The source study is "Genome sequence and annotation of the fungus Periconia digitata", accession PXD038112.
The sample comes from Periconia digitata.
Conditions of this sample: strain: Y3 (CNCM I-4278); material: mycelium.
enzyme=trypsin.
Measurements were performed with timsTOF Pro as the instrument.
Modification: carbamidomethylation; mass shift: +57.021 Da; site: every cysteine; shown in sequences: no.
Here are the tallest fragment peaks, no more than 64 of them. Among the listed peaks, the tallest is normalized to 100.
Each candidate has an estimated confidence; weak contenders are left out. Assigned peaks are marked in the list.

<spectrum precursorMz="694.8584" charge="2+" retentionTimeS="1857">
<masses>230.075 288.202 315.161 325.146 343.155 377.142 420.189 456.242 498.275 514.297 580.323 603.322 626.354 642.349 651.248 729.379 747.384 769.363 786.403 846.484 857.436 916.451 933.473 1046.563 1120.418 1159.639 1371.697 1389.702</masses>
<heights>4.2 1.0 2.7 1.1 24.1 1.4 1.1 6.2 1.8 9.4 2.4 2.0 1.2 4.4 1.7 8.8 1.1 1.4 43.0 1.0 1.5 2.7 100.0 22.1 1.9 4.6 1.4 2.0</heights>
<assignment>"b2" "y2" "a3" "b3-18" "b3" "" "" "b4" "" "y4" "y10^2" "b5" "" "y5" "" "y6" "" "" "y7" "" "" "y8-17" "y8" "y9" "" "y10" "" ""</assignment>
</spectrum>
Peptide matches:
* NDLIFGSQPELR [0.99]
PTMs: none
Molecular formula: C61H97N17O20
Theoretical neutral mass: 1387.7096 Da
Mass error: -5.3 ppm
Backbone bonds with an ion: 8 of 11
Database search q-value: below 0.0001
Protein match: Catalase-peroxidase (katG, A0A9W4U6S2)
Position in protein: 701-712
Species: Periconia digitata
Order taken from the database: N1-D2, P9-E10, L11-R12